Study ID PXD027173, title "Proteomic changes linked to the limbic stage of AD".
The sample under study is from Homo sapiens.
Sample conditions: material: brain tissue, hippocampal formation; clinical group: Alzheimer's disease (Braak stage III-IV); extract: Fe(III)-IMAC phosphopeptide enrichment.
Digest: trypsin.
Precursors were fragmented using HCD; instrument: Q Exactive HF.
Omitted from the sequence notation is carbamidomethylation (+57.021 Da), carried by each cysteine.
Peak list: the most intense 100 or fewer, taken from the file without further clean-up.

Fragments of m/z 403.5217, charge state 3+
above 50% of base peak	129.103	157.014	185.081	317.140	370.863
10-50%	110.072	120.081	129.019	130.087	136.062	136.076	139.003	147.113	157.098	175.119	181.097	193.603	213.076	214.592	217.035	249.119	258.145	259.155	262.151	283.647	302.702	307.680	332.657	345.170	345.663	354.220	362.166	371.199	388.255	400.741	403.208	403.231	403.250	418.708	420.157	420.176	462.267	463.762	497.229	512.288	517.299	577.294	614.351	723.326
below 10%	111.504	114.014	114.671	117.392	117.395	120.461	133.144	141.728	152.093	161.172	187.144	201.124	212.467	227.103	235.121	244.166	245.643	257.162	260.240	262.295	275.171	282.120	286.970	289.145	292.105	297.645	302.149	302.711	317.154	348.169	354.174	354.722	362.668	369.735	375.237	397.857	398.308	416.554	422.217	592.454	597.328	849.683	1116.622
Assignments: 129.103 (y1-H2O); 130.087 (y1-NH3); 147.113 (y1); 249.119 (b4-H3PO4^2); 257.162 (y2-H2O); 258.145 (y2-NH3); 259.155 (y4^2); 275.171 (y2); 289.145 (a2); 297.645 (b5-H3PO4^2); 307.680 (y5^2); 317.140 (b2); 362.166 (b6-H3PO4^2); 362.668 (b6-H3PO4^2+i); 370.863 (prec-H3PO4^3); 371.199 (prec-H3PO4^3+i); 388.255 (y3); 418.708 (b7-H3PO4^2); 497.229 (b4-H3PO4); 517.299 (y4); 597.328 (y5-NH3); 614.351 (y5); 723.326 (b6-H3PO4)
Ranking:
1. RCPT(ph)PEIQK - almost certain, 99%
Theoretical neutral mass: 1207.5421 Da | Bonds covered: 6 of 8 | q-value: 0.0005 | From protein: Ubiquitin carboxyl-terminal hydrolase 8 (USP8, P40818) | Taxon: Homo sapiens | Precursor neutral mass: 1207.543 Da